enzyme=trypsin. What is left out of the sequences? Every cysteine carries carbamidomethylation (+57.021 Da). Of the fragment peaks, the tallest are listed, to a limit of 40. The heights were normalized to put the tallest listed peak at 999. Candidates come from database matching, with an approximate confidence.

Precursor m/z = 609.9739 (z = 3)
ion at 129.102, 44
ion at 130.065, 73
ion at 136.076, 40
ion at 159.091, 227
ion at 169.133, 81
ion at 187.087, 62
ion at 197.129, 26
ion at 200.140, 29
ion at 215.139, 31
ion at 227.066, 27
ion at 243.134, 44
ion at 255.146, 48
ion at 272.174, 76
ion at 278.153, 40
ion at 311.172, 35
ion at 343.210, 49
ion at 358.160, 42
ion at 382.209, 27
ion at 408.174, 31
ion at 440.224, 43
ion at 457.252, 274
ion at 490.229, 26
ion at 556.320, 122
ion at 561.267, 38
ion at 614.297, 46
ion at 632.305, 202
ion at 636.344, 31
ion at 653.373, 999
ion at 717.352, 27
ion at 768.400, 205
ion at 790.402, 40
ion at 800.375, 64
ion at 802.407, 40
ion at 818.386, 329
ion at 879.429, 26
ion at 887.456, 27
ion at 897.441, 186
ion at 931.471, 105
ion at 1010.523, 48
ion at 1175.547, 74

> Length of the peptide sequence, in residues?
Residue count: 16.

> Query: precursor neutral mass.
First m/z − 1.00728, then × 3: 1826.900 Da.

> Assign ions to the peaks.
- y2, 272.174
- y3, 343.210
- y4, 457.252
- y5, 556.320
- y6, 653.373
- y7, 768.400
- y8, 897.441
- y9, 1010.523
- b2, 200.140
- b5, 561.267
- b6, 632.305
- b7, 818.386
- b8, 931.471
- b10, 1175.547
- y2-17, 255.146
- y4-17, 440.224
- y6-17, 636.344
- y8-18, 879.429
- b3-18, 311.172
- b6-18, 614.297
- b7-18, 800.375
- int. PV-28, 169.133
- int. PV, 197.129
- int. LE-28, 215.139
- int. LE, 243.134
- int. LED, 358.160
- int. PVNA, 382.209
- immonium W, 159.091

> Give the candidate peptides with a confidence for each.
KAEMTAWLEDPVNAPR
Probability: 99%